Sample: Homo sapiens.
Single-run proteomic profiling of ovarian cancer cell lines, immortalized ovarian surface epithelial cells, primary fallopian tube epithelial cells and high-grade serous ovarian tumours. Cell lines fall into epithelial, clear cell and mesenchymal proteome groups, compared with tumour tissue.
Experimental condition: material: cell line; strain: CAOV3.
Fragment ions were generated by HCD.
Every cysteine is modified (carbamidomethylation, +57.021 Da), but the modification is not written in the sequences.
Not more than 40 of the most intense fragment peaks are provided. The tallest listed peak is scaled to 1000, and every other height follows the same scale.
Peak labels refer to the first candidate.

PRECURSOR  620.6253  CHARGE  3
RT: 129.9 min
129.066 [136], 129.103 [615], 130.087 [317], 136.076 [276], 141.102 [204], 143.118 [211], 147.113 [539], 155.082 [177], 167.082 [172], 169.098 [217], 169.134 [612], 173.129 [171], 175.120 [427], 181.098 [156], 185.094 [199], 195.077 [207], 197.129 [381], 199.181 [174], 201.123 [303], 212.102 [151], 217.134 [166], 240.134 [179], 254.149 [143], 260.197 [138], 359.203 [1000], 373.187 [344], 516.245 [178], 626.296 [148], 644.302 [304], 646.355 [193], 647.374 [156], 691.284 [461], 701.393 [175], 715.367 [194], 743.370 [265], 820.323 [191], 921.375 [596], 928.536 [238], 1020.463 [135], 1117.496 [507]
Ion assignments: 175.120 (y1 +R); 359.203 (y3 +PS); 691.284 (y6 +GCD); 820.323 (y7 +E); 921.375 (y8 +T); 1117.496 (y10 +PV); 185.094 (b2 +PS); 516.245 (b5 +SPF); 644.302 (b6 +Q); 743.370 (b7 +V); 167.082 (b2-18); 626.296 (b6-18); 373.187 (internal PFQ)
Best match: PSSPFQVPVTEGCDPSR (confidence 99%)
PTMs: only the fixed ones
Formula: C79H122N22O28S
Calculated monoisotopic mass: 1858.8520 Da
Precursor error: +1.1 ppm
Share of listed intensity explained: 42%
Protein match: Filamin-A (FLNA, P21333)
Position in protein: 1341-1357
Residues whose order the peaks leave open: P1-S2, S3-F5, P8-V9, G12-D14, P15-S16